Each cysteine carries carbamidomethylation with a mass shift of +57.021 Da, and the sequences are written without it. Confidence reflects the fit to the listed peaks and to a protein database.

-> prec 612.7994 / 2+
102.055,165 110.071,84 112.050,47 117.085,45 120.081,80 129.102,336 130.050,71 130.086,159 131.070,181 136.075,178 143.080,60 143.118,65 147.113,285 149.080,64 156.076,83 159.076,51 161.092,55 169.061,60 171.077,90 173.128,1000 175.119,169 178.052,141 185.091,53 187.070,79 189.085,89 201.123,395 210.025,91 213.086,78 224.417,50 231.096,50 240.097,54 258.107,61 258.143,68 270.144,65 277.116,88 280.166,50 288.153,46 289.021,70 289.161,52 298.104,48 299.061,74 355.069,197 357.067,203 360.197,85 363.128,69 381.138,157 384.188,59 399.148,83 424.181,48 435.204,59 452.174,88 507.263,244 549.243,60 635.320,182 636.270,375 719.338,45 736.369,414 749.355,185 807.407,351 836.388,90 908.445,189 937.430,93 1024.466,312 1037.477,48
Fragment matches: 129.102: y1-H2O | 130.086: y1-NH3 | 147.113: y1 | 173.128: a2 | 201.123: b2 | 258.143: y2-NH3 | 270.144: b3-H2O | 288.153: b3 | 435.204: y3 | 549.243: y4 | 636.270: y5 | 749.355: y6 | 836.388: y7 | 937.430: y8 | 1024.466: y9
Shortlist: {"SLSTSLSNCQK": 0.99}
Modifications: only the fixed ones | Monoisotopic mass: 1223.5816 Da | Matched intensity: 41% | Cleavages seen: 8 of 10 | Protein match: DOCK family protein (zizD, Q55EI2) | Protein positions: 1856-1866 | Organism: Dictyostelium discoideum | Measured neutral mass: 1223.584 Da | Order taken from the database: S1-L2, C9-Q10
Further peaks fit a co-eluting peptide: EGETATQFANR, charge 2, m/z 612.29; its peaks: 175.119: y1 | 187.070: b2 | 289.161: y2 | 360.197: y3 | 507.263: y4 | 635.320: y5 | 736.369: y6 | 807.407: y7

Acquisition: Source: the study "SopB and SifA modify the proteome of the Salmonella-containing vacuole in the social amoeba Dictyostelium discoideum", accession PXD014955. Species listed for the study: Dictyostelium discoideum and Salmonella enterica subsp. enterica serovar Typhimurium str. 14028S. The study asks how the Salmonella Typhimurium effectors SopB and SifA remodel the Salmonella-containing vacuole in the amoeba Dictyostelium discoideum. Fractions enriched in the vacuoles were isolated from amoebae infected with wild-type, sopB or sifA bacteria and analysed by gel-fractionated shotgun proteomics. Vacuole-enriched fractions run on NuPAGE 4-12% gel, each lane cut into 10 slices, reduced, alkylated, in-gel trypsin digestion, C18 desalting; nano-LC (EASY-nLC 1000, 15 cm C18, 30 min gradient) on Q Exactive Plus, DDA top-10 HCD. Recorded for this sample: fraction: gel slice 2. Cleaved with trypsin. Note that fragmentation was by HCD.